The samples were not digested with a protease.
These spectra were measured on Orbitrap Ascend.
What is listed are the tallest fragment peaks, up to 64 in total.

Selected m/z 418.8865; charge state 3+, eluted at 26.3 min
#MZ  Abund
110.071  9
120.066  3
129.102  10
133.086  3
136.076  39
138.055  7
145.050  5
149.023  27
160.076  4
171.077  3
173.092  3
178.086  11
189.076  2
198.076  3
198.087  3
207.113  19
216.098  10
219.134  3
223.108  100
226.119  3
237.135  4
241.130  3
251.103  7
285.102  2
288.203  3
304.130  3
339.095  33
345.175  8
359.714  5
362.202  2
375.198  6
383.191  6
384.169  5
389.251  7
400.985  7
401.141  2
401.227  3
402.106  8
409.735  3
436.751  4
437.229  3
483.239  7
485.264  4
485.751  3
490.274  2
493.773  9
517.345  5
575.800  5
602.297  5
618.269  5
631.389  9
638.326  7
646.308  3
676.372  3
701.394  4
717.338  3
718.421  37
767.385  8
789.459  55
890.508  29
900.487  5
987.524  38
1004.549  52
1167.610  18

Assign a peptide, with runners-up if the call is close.
SYNTASNKTRL
Confidence: 99%

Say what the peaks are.
ion	m/z
y2	288.203
y3	389.251
y4	517.345
y5	631.389
y6	718.421
y6++	359.714
y7	789.459
y8	890.508
y9	1004.549
y10	1167.610
b2	251.103
y6-NH3	701.394
y8-H2O++	436.751
y9-NH3	987.524
y9-H2O++	493.773
y10-NH3++	575.800
a2	223.108
int TA	173.092
int NT-H2O	198.087
int NT	216.098
Y immonium	136.076

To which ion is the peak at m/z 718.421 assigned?
m/z: 718.421 | Ion: y6 | Description: the last 6 residues (SNKTRL), charge 1+

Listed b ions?
b2.

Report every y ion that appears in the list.
y2, y3, y4, y5, y6, y7, y8, y9 and y10.